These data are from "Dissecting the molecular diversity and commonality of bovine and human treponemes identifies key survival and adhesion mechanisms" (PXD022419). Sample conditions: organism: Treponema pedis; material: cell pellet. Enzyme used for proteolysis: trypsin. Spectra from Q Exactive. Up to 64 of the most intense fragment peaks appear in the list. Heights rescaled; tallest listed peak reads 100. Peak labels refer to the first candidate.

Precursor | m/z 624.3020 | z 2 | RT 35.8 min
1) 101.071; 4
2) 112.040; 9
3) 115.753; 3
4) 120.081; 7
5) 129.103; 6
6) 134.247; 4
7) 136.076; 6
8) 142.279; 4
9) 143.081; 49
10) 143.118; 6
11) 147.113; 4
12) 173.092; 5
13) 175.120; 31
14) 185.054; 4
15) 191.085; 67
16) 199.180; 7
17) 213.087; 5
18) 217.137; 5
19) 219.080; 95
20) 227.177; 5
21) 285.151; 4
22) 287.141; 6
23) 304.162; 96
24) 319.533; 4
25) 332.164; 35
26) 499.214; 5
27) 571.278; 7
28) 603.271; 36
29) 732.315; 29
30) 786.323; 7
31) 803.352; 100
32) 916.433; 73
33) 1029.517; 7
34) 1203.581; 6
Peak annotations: 175.120 = y1; 191.085 = a2; 199.180 = int. IL-CO; 213.087 = int. PD; 219.080 = b2; 227.177 = int. IL; 304.162 = y2; 332.164 = b3; 499.214 = y4-NH3; 603.271 = y5; 732.315 = y6; 786.323 = y7-NH3; 803.352 = y7; 916.433 = y8; 1029.517 = y9
Proposed peptide: SMILAESPDER
Confidence in the match: 99%
Close rivals: none found
Modifications: none; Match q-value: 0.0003; Neutral mass: 1246.589 Da; Stretches of unproven order: S1-M2, S7-D9